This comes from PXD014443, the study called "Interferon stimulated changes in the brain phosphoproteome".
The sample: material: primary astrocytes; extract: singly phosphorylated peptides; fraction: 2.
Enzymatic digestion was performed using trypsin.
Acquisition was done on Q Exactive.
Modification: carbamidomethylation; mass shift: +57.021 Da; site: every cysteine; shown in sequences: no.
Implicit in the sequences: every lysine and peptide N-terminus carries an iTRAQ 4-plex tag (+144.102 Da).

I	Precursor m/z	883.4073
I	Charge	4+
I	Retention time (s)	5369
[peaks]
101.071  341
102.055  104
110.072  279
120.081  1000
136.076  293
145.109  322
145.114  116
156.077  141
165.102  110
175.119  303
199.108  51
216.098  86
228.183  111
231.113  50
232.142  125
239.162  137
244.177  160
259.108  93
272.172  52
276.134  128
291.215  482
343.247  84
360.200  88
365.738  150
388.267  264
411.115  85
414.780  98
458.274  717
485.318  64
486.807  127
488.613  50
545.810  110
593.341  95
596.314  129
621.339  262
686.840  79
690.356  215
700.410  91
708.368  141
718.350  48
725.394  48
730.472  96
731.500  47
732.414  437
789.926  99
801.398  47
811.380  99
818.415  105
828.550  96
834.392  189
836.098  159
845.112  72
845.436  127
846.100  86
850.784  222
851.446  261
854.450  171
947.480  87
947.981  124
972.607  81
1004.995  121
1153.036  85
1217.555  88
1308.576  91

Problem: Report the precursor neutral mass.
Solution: 3529.600 Da. Working: subtract the proton mass 1.00728 from the m/z, then multiply by 4.

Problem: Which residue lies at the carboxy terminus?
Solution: K, lysine.

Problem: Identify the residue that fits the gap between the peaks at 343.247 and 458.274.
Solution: Measured gap 115.027 versus residue mass 115.027: a match to aspartate (D).

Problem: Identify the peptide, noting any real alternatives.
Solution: VVDYSQFQES(ph)DDADEDYGRDSGPPAKK (85%) or VVDYS(ph)QFQESDDADEDYGRDSGPPAKK (10%)
The site of the modification is ambiguous.

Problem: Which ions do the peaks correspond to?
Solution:
Q immonium: 101.071
E immonium: 102.055
F immonium: 120.081
Y immonium: 136.076
whole tag: 145.109
int(SQ): 216.098
b1: 244.177
int(QF): 276.134
y1: 291.215
b2: 343.247
y5(2+): 414.780
b3: 458.274
y7(2+): 486.807
y11(3+): 488.613
a4: 593.341
b4: 621.339
b5-18: 690.356
b5: 708.368
y4: 731.500
y11(2+): 732.414
y12(2+): 789.926
b6-18: 818.415
y5: 828.550
y13-18(2+): 845.436
y13(2+): 854.450
y15(2+): 947.480
y15(2+) M+1: 947.981
y7: 972.607
y16(2+): 1004.995

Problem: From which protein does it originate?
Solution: Nuclear ubiquitous casein and cyclin-dependent kinase substrate 1 (Nucks1, Q80XU3), residues 10 to 36.

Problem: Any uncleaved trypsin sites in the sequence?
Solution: Number missed: 2, directly after R19 and K26.